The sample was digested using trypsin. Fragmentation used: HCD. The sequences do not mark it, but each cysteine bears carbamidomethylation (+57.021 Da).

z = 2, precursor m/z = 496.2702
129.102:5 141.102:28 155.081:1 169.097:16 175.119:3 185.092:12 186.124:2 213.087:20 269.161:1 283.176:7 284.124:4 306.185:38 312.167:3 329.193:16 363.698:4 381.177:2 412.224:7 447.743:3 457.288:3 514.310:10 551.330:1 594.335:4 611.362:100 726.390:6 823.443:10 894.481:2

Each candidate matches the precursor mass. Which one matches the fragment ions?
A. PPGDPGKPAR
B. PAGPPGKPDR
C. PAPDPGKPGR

Option: C; peptide: PAPDPGKPGR. The number of matched b and y ions is 3 for A, 6 for B and 14 for C.

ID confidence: 99%
Labelled peaks: 141.102 [a2]; 155.081 [internal-PG]; 169.097 [b2]; 175.119 [y1]; 185.092 [internal-PD-CO]; 186.124 [internal-GK]; 213.087 [internal-PD]; 283.176 [internal-PGK]; 284.124 [internal-APD]; 306.185 [y6++]; 312.167 [y3-NH3]; 329.193 [y3]; 363.698 [y7++]; 381.177 [b4]; 412.224 [y8++]; 447.743 [y9++]; 457.288 [y4]; 514.310 [y5]; 594.335 [y6-NH3]; 611.362 [y6]; 726.390 [y7]; 823.443 [y8]; 894.481 [y9]